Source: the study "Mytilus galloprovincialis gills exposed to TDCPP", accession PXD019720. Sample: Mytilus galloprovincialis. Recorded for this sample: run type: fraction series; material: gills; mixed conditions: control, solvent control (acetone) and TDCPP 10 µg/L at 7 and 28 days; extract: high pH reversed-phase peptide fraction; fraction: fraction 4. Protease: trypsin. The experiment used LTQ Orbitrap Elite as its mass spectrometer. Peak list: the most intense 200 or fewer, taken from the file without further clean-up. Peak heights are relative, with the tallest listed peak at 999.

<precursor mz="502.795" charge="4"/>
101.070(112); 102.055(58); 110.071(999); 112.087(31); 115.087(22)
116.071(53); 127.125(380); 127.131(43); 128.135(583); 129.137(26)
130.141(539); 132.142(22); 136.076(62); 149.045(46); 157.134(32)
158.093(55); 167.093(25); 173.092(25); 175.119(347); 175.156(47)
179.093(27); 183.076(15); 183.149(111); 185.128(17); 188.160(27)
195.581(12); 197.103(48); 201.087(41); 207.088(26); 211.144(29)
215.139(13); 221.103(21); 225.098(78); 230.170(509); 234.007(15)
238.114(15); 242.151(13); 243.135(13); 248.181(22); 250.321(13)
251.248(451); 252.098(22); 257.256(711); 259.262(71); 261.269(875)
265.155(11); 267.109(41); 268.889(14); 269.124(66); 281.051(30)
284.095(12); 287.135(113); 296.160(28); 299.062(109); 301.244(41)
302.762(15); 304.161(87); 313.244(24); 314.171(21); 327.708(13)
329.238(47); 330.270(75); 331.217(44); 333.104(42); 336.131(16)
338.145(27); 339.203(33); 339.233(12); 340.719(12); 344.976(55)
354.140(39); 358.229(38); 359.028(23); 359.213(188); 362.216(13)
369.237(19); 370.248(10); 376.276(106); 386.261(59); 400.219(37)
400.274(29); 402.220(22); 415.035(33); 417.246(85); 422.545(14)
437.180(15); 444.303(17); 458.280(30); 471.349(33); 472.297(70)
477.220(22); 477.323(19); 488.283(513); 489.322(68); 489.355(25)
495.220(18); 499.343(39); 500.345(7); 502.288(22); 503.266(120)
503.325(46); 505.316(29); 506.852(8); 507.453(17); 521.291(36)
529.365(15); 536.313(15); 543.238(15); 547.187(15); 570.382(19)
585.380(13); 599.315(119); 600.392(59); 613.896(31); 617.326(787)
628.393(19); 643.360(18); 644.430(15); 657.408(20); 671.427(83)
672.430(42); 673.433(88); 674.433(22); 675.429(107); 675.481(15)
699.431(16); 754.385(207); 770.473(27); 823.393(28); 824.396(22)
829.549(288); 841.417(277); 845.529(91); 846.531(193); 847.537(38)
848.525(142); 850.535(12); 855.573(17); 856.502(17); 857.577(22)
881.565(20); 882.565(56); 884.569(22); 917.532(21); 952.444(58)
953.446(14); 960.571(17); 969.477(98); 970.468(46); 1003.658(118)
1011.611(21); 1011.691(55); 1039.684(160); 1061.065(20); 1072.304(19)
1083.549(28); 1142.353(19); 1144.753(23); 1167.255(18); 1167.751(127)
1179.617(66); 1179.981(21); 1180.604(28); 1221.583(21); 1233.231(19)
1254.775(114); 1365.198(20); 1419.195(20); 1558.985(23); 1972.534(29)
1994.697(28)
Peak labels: 175.119 [y1 +R], 304.161 [y2 +E], 417.246 [y3 +I], 488.283 [y4 +A], 617.326 [y5 +E], 754.385 [y6 +H], 841.417 [y7 +S], 969.477 [y8 +Q], 1179.617 [y10 +PI], 472.297 [b2 +(+229.16)-E(+14.02)V], 829.549 [b3 +K(+229.16)], 1039.684 [b5 +PI], 1167.751 [b6 +Q], 1254.775 [b7 +S], 917.532 [b12++], 158.093 [y1-NH3], 287.135 [y2-NH3], 400.219 [y3-NH3], 599.315 [y5-H2O], 952.444 [y8-NH3], 444.303 [a2], 1011.691 [a5], 157.134 [int(AI-CO)], 173.092 [int(EA-CO)], 183.076 [int(EA-H2O)], 183.149 [int(PI-CO)], 185.128 [int(AI)], 197.103 [int(SH-CO)], 201.087 [int(EA)], 207.088 [int(SH-H2O)], 211.144 [int(PI)], 215.139 [int(IE-CO)], 225.098 [int(SH)], 242.151 [int(IQ)], 243.135 [int(IE)], 267.109 [int(HE)], 296.160 [int(EAI-H2O)], 314.171 [int(EAI)], 336.131 [int(SHE-H2O)], 338.145 [int(HEA)], 339.203 [int(PIQ)], 354.140 [int(SHE)], 101.070 [imm. Q], 102.055 [imm. E], 110.071 [imm. H], 112.087 [imm. R-NH3], 230.170 [tag ion], 127.125 [reporter ion], 127.131 [reporter ion], 128.135 [reporter ion], 129.137 [reporter ion], 130.141 [reporter ion], 953.446 [y8-NH3 M+1]
Sequences that fit:
- (+229.16)-E(+14.02)VK(+229.16)PIQSHEAIER 0.45
Neutral mass: 2007.151 Da